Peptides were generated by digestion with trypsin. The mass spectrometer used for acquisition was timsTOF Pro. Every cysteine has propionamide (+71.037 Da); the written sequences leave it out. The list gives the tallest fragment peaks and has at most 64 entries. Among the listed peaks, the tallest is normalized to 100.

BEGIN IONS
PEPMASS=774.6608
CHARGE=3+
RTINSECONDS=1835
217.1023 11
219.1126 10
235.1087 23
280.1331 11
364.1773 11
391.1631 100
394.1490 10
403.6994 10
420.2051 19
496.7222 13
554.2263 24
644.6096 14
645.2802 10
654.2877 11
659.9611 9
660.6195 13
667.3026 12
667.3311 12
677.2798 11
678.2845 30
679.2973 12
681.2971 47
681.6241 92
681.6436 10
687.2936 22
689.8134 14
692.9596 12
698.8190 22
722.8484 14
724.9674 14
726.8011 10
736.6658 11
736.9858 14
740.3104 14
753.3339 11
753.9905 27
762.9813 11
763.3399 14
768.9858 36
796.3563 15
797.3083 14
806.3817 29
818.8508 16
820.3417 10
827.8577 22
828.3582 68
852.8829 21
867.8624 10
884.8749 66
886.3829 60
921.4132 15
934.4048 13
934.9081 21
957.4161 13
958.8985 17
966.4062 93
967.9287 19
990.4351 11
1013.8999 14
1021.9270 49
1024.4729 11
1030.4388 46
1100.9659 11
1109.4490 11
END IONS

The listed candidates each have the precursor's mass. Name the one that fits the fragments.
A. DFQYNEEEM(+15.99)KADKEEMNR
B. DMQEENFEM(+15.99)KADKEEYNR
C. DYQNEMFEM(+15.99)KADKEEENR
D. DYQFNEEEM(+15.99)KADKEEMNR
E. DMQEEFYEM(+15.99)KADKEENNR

A, that is, DFQYNEEEM(+15.99)KADKEEMNR.

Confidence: 0.99
Matched peaks: 420.21 = y3 +MNR | 678.28 = y5 +EE | 806.38 = y6 +K | 403.70 = y6++ | 921.41 = y7 +D | 496.72 = y8++ +A | 698.82 = y11++ +EM(+15.99)K | 763.34 = y12++ +E | 827.86 = y13++ +E | 884.87 = y14++ +N | 966.41 = y15++ +Y | 644.61 = y15+++ | 1030.44 = y16++ +Q | 687.29 = y16+++ | 391.16 = b3 +DFQ | 554.23 = b4 +Y | 797.31 = b6 +NE | 689.81 = y11-H2O++ | 818.85 = y13-H2O++ | 852.88 = y14-CH4SO++ | 957.42 = y15-H2O++ | 1021.93 = y16-NH3++ | 235.11 = a2 | 753.33 = prec-CH4SO+++ | 768.99 = prec-NH3+++